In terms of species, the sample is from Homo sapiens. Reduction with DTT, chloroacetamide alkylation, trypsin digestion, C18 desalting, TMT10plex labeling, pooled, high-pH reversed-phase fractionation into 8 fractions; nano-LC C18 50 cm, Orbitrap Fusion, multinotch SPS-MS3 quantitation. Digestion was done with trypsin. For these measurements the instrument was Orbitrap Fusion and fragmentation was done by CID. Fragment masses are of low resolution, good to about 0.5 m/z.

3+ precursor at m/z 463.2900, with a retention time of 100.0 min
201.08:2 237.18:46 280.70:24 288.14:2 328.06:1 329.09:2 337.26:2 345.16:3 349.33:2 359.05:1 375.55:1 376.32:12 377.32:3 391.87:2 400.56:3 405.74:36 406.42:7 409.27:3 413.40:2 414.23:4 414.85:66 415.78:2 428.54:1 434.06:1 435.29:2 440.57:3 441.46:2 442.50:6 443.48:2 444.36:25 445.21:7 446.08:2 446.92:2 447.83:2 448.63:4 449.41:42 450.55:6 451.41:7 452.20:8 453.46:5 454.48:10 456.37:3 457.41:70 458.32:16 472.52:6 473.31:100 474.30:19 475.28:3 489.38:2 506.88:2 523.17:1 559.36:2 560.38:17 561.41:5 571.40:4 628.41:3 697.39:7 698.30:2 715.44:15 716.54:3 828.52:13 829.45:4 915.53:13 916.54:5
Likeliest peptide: [+229.1629]-VIEGSLSPK[+229.1629] (99%)
Mods: a TMT 6/10/11-plex tag on the N-terminus and a TMT 6/10/11-plex tag on K9
Formula: C57[13C]8H112N12[15N]2O18
Monoisotopic mass: 1386.8488 Da
Mass error: -0.5 ppm
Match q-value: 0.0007
Order not fixed by the main ion series: V1-E3
Assignments: y1 (376.32); y2 (473.31); y2^2+ (237.18); y3 (560.38); y3^2+ (280.70); y6^2+ (409.27); b3 (571.40); b4 (628.41); b5 (715.44); b6 (828.52); b6^2+ (414.85); b7 (915.53); y2-17 (456.37); b5-18 (697.39); b6-18^2+ (405.74); b7-18^2+ (449.41); parent-18^3+ (457.41); y1 isotope (377.32); y2 isotope (474.30); y3 isotope (561.41); b5-18 isotope (698.30); b5 isotope (716.54); b6 isotope (829.45); b7 isotope (916.54)